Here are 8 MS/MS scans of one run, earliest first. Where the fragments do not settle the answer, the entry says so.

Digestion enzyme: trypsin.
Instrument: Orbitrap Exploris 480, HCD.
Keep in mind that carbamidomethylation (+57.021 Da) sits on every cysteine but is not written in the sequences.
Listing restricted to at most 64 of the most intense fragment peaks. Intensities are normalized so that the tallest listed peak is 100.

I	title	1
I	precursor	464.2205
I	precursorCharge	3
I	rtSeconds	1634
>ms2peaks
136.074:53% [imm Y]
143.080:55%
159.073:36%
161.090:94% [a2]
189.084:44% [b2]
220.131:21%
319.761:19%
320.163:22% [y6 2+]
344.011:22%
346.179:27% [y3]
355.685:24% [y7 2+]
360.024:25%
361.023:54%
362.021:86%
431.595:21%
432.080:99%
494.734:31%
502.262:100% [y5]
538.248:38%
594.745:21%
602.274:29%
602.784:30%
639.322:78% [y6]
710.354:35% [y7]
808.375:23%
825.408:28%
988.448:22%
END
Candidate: STGASYNAHGVNGR
Confidence: probable

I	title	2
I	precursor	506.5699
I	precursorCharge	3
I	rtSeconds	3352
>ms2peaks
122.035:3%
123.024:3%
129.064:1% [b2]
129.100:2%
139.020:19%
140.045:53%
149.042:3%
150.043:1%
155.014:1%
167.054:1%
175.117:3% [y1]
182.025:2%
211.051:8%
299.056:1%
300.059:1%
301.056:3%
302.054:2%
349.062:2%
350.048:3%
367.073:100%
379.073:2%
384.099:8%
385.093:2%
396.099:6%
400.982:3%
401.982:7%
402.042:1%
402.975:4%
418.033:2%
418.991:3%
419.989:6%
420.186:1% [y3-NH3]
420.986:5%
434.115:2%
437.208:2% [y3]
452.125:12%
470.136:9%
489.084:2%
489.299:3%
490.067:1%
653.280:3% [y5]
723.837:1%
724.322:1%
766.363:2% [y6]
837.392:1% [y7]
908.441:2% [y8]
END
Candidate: AGQESHAAITDFDR
Confidence: probable

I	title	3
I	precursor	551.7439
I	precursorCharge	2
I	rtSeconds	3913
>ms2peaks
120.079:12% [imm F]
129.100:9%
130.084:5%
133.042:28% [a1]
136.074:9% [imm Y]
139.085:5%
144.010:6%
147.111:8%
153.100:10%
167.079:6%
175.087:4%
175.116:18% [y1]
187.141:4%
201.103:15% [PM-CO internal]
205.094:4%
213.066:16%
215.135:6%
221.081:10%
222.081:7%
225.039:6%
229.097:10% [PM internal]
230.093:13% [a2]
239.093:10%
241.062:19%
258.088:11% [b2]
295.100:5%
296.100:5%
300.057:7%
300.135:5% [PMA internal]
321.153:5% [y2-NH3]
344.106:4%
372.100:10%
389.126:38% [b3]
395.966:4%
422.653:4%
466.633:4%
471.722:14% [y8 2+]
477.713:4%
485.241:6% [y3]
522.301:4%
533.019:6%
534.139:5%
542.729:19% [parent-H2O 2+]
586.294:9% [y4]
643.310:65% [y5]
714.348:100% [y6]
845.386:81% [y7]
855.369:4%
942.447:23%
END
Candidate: CPMAGTFYR
Confidence: confident

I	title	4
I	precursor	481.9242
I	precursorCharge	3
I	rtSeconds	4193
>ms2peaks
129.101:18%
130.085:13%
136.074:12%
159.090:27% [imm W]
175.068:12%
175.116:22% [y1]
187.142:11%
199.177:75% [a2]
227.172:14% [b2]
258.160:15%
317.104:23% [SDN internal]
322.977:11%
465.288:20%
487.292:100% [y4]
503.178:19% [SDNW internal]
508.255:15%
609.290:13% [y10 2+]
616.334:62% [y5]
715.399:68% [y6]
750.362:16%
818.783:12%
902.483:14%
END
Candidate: IISDNWVEPSKR
Confidence: probable

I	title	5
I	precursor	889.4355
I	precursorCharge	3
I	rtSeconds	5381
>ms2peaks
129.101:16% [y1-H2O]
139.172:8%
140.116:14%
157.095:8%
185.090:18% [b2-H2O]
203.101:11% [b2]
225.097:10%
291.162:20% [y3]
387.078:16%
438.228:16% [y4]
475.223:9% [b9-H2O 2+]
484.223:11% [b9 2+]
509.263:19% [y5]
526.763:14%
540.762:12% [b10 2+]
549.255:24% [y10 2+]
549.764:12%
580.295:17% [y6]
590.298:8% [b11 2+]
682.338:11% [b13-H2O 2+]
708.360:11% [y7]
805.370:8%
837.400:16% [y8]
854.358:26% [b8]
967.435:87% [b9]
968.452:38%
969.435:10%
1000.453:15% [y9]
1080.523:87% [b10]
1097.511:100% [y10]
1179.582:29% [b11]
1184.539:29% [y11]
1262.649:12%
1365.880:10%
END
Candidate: TTNVHGDELIVTTTSPYEQAAFGSK
Confidence: confident

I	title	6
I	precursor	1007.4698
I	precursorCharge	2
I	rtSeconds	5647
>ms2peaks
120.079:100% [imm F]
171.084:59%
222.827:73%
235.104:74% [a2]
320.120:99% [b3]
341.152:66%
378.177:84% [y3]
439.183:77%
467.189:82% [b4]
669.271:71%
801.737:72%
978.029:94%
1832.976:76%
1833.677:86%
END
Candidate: DFGFVSFDTHEAAVICAK
Confidence: possible

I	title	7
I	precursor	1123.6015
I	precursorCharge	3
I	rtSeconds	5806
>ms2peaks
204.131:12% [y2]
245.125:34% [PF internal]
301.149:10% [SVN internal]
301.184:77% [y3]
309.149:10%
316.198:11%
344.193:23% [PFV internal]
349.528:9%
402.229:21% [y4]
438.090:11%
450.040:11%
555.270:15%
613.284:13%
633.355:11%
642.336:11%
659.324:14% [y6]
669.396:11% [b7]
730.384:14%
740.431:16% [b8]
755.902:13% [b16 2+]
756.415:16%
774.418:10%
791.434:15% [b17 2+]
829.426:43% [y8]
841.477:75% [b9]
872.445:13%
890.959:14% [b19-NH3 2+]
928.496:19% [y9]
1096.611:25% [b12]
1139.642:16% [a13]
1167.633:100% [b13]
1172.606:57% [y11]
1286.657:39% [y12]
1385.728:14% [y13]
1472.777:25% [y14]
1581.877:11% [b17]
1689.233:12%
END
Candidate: LRGGSVVATPASAPFVASEVSVNPFVGLQETPGK
Confidence: probable

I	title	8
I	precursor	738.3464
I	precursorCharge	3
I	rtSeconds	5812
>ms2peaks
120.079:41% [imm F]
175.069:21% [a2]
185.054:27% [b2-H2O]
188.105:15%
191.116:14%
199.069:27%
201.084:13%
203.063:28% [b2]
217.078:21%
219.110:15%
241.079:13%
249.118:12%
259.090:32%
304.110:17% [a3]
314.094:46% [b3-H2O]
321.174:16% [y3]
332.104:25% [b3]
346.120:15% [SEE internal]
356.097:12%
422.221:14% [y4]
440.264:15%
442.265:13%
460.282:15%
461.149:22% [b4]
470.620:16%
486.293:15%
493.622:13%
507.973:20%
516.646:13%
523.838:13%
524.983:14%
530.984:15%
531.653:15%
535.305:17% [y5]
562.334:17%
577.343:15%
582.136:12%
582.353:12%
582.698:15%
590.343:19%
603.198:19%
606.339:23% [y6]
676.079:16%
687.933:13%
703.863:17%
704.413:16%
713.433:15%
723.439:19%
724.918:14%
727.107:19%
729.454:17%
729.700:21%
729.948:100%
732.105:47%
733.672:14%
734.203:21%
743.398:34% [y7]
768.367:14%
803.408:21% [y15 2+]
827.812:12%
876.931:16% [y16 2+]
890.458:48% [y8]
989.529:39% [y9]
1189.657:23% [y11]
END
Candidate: DSEEFAESESLVFHALTSSK
Confidence: confident